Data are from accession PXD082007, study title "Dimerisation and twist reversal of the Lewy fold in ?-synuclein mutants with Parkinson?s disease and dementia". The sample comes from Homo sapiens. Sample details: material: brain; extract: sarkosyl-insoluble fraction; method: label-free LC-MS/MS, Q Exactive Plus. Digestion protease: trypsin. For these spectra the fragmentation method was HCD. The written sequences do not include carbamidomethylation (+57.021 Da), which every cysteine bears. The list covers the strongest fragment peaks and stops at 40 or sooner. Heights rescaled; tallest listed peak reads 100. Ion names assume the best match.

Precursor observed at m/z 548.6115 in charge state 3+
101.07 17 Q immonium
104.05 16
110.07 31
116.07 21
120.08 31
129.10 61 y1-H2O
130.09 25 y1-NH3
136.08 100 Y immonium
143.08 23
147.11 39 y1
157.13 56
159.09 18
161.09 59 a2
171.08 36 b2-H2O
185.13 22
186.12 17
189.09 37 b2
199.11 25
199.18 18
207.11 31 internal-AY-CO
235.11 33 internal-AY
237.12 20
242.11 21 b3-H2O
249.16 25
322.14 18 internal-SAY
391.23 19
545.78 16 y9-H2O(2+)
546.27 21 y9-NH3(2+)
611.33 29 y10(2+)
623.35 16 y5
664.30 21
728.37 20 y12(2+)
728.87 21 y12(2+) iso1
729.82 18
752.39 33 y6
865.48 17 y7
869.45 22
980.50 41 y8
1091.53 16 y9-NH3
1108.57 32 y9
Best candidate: TSAYLQDIENAYKK
Estimated confidence: 99%
PTMs: none
Chemical formula: C73H114N18O25
Precursor error: -4.6 ppm
Share of listed intensity explained: 65%
Cleavages seen: 8 of 13
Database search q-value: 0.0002
Specificity: one end was not made by the enzyme
Order taken from the database: T1-S2, A3-Y4, N10-K13